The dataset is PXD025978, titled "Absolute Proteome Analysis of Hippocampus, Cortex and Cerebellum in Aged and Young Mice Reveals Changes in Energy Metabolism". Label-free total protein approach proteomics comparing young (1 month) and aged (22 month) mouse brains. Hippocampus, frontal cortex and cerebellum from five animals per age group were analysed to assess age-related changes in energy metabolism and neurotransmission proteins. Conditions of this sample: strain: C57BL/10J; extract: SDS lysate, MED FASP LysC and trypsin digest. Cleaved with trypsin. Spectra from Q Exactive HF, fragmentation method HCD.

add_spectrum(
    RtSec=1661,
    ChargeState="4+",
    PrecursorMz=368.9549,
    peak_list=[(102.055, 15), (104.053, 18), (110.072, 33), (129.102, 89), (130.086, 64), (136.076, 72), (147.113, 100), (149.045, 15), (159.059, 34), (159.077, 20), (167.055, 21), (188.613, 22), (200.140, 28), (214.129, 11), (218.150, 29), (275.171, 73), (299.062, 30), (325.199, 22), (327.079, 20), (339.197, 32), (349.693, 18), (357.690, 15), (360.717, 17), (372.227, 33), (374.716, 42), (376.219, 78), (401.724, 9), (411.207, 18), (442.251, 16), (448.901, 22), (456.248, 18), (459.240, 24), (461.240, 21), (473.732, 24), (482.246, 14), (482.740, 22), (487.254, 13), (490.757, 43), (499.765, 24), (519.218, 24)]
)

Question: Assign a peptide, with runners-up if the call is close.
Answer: NLVRGHAYSVTGAK
Match confidence: 99%

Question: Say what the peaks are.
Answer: y1 = 147.113 | y1-H2O = 129.102 | y4 = 376.219 | y3 = 275.171 | Y immonium = 136.076 | y1-NH3 = 130.086 | b9-H2O^2 = 490.757 | b7^2 = 374.716 | H immonium = 110.072 | b6^2 = 339.197 | y2 = 218.150 | a2 = 200.140 | b9^2 = 499.765 | y4^2 = 188.613 | int. TG = 159.077 | b8^2 = 456.248 | int. RG = 214.129

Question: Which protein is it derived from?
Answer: Calpain-1 catalytic subunit (Capn1, O35350), residues 267 to 280.

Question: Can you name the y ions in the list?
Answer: y1, y2, y3 and y4.

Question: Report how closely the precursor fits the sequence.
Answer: Computed m/z 368.9547, giving +0.6 ppm error.

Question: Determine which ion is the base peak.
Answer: Identity of m/z 147.113: y1 - the last residue (K), charge 1+.